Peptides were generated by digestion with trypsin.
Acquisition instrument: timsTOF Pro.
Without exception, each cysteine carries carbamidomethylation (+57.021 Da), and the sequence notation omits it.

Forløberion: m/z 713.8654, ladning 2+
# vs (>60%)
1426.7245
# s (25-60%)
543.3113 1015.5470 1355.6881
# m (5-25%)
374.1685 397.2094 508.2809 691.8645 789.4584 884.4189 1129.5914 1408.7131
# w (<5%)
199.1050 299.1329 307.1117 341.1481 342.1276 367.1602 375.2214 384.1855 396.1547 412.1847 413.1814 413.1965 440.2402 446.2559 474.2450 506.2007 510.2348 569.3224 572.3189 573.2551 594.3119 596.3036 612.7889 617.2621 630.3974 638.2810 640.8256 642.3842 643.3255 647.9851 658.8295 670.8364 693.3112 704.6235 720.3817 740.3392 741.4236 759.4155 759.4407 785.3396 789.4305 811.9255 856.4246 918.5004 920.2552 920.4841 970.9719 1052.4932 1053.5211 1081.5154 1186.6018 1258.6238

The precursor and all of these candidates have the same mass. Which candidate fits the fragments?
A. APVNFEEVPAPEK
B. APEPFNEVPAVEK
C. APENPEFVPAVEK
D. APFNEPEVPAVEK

Answer C: APENPEFVPAVEK. Matched b and y ions stand at 2 for A, 10 for B, 16 for C and 9 for D.

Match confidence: 0.99
Annotation:
341.1481,int PEN
375.2214,y3
384.1855,a4
397.2094,int PAVE
412.1847,b4
446.2559,y4
508.2809,y9^2+
543.3113,y5
638.2810,b6
642.3842,y6
785.3396,b7
789.4584,y7
856.4246,a8
884.4189,b8
918.5004,y8
1015.5470,y9
1052.4932,b10
1129.5914,y10
1258.6238,y11
1355.6881,y12
1426.7245,precursor